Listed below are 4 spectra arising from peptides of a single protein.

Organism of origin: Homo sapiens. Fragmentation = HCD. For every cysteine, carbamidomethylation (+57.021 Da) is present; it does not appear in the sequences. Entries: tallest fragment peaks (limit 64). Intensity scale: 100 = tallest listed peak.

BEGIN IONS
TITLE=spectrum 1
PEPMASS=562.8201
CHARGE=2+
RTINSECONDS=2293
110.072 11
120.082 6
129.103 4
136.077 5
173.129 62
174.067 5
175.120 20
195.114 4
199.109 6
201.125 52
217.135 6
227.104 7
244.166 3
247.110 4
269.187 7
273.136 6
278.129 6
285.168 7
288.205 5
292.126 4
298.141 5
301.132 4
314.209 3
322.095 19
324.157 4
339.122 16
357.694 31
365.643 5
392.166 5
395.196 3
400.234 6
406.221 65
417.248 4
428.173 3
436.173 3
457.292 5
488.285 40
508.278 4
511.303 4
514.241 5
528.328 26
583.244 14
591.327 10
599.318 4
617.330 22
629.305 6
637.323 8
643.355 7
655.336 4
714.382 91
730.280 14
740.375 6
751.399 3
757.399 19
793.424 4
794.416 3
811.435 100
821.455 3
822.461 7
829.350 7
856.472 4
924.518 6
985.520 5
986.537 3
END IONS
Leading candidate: SLIPPEAIER
Assignment confidence: 99%
Peaks accounted for: a2 173.13; y1 175.12; internal PP 195.11; internal PE-CO 199.11; b2 201.13; internal PE 227.10; internal PEA 298.14; b3 314.21; internal PPE 324.16; y6^2 357.69; internal PPEA 395.20; y7^2 406.22; y3 417.25; y4 488.29; internal PPEAI 508.28; y5-H2O 599.32; y5 617.33; internal PPEAIE 637.32; y6 714.38; y7-H2O 793.42; y7-NH3 794.42; y7 811.44; y8 924.52

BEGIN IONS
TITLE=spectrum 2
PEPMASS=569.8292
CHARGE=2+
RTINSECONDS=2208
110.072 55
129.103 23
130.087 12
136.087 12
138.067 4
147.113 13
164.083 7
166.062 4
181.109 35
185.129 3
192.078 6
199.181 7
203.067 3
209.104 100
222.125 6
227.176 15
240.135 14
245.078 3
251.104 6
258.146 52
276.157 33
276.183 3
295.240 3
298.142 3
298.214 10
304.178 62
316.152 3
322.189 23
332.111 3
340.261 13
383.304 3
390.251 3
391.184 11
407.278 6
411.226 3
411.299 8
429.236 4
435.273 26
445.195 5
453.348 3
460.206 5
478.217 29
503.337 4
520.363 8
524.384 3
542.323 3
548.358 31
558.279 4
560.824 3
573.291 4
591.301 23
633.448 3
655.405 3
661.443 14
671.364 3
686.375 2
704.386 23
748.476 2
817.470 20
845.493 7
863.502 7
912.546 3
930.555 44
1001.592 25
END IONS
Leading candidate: HALLLLSDEK
Assignment confidence: 99%
Peaks accounted for: imm. H 110.07; y1-H2O 129.10; y1-NH3 130.09; y1 147.11; a2 181.11; internal AL 185.13; internal LL-CO 199.18; internal SD 203.07; b2 209.10; internal LL 227.18; internal DE 245.08; y2-H2O 258.15; y2 276.16; internal LSD-H2O 298.14; internal ALL 298.21; b3-H2O 304.18; internal LSD 316.15; b3 322.19; internal SDE 332.11; internal LLL 340.26; y3 391.18; a4 407.28; internal ALLL 411.30; internal LLSD 429.24; b4 435.27; internal LSDE 445.20; internal LLLL 453.35; y4-H2O 460.21; y4 478.22; a5 520.36; b5 548.36; precursor-H2O^2 560.82; y5-H2O 573.29; y5 591.30; a6 633.45; b6 661.44; y6-H2O 686.38; y6 704.39; b7 748.48; y7 817.47; b8-H2O 845.49; b8 863.50; y8-H2O 912.55; y8 930.56; y9 1001.59

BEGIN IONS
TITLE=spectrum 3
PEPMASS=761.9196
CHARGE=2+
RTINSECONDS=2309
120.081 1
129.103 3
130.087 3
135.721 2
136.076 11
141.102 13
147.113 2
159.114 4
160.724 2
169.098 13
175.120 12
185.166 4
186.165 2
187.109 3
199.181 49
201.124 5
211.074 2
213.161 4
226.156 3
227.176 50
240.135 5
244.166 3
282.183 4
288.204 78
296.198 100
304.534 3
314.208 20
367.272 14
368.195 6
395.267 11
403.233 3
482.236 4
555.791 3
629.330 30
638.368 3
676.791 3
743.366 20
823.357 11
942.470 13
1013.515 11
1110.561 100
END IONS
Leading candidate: ILSVPAAQNPEDLR
Assignment confidence: 99%
Peaks accounted for: internal PA-CO 141.10; internal SV-CO 159.11; internal PA 169.10; y1 175.12; internal SV 187.11; a2 199.18; internal LS 201.12; b2 227.18; internal PAA 240.14; y2 288.20; b3-H2O 296.20; b3 314.21; internal PAAQ 368.20; b4-H2O 395.27; y3 403.23; internal PAAQN 482.24; y10^2 555.79; y5 629.33; y6 743.37; y8 942.47; y9 1013.52; y10 1110.56

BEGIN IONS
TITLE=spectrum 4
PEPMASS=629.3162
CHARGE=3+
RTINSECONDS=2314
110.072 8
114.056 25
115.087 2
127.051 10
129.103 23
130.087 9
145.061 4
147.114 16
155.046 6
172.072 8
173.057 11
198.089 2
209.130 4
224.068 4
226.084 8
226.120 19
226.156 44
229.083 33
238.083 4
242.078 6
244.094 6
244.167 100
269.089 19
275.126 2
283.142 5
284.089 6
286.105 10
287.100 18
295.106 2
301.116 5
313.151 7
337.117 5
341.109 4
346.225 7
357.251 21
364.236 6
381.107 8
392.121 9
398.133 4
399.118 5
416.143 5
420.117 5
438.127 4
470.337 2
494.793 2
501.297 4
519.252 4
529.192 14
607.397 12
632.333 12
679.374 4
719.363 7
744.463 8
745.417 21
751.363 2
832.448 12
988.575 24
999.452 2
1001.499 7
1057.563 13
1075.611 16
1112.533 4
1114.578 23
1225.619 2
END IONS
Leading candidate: [Acetyl]-ADGNEGPQSPFHHILPK
Assignment confidence: 99%
Peaks accounted for: imm. H 110.07; b1 114.06; y1-H2O 129.10; y1-NH3 130.09; internal DG-CO 145.06; y1 147.11; internal GN 172.07; internal DG 173.06; internal NE-H2O 226.08; internal PQ 226.12; y2-H2O 226.16; b2 229.08; internal NE 244.09; y2 244.17; internal HH 275.13; internal GPQ 283.14; b3 286.11; internal DGN 287.10; internal GNE 301.12; internal PQS 313.15; y3 357.25; internal HIL 364.24; internal DGNE 416.14; y4 470.34; y8^2 494.79; internal HHIL 501.30; internal PFHH 519.25; b5 529.19; y5 607.40; internal PFHHI 632.33; y12^2 679.37; internal PFHHIL 745.42; y8 988.58; y9 1075.61

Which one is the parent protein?
GATOR1 complex protein NPRL3 (NPRL3, Q12980).

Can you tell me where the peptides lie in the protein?
ADGNEGPQSPFHHILPK (181-197), SLIPPEAIER (241-250), HALLLLSDEK (259-268), ILSVPAAQNPEDLR (498-511).

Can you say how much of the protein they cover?
The sequence coverage is 51 of 569 residues, equal to 9%.